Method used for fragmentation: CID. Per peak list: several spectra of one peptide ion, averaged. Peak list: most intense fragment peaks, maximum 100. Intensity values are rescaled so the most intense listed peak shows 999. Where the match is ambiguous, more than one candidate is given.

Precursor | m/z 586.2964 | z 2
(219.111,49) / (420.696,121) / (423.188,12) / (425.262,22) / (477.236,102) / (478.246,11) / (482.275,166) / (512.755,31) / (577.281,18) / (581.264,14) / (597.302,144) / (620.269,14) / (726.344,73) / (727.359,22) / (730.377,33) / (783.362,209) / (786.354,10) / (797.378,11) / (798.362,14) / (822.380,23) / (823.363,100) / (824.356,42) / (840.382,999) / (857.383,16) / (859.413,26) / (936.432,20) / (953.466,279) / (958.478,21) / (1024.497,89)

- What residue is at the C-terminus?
  Arginine, written R.

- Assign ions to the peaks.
  y4	482.275
y5 +D	597.302
y6 +E	726.344
y7 +G	783.362
y8 +G	840.382
y8++	420.696
y9 +I	953.466
y9++	477.236
y10 +A	1024.497
y10++	512.755
b2 +FA	219.111
y8-H2O	822.380
y8-NH3	823.363
y9-NH3	936.432
p-H2O++	577.281
int(DGHL)	423.188
y6 M+1	727.359
y8-NH3 M+1	824.356

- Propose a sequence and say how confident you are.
  #1 FAIGGEDGHLR - very high, 99%

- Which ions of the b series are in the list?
  b2.

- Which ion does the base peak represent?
  The peak at m/z 840.382 is assigned to y8, which represents the last 8 residues (GGEDGHLR), charge 1+.

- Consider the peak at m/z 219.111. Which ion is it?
  m/z 219.111 is due to b2, that is, the first 2 residues (FA), charge 1+.